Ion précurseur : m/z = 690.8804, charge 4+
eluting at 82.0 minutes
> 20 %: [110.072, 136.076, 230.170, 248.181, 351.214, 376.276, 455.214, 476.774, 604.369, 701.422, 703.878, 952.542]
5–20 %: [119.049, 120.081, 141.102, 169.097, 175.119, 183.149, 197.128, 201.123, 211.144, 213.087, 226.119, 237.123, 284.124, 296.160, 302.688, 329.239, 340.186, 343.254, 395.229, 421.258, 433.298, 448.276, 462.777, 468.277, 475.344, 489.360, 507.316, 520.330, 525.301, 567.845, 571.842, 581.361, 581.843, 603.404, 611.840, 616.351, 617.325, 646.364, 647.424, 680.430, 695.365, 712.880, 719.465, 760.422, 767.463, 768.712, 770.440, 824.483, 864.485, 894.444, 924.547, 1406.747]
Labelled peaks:
- 136.076: Y immonium
- 701.422: y4
- 703.878: b11++
- 376.276: y1
- 952.542: b7
- 604.369: y3
- 455.214: int PLED
- 230.170: cleaved tag
- 110.072: H immonium
- 476.774: b7++
- 351.214: y4++
- 302.688: y3++
- 680.430: b4
- 507.316: y2
- 183.149: int PL-CO
- 468.277: b2
- 211.144: int PL
- 581.361: b3
- 581.843: b9++
- 340.186: int PLE
- 646.364: b10++
- 824.483: b6
- 767.463: b5
- 525.301: b8++
- 924.547: a7
- 1406.747: b11
- 226.119: int QP
- 695.365: b11-NH3++
- 864.485: y5
- 760.422: b12++
Assignment: [TMT6plex]-THLVSGQPLEDIITYYPPMK[TMT6plex], probability 99%
PTMs: a TMT 6/10/11-plex tag on the N-terminus and a TMT 6/10/11-plex tag on K20 | Formula: C122[13C]8H204N26[15N]2O35S | Theoretical neutral mass: 2759.4974 Da | Error: -1.8 ppm | Share of listed intensity explained: 72% | Backbone bonds with an ion: 16 of 19 | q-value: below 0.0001 | Neutral mass: 2759.492 Da | Residues the ladder does not order: T1-H2, I13-Y15

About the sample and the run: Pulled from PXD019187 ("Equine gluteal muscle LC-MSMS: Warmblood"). Derived from Equus caballus. The sample: strain: Warmblood; material: gluteus medius muscle; mixed groups: myofibrillar myopathy and control horses in one TMT10 set; extract: RIPA buffer protein extract, tryptic peptides. The peptides come from proteins digested with trypsin. Mass spectrometer: Q Exactive HF.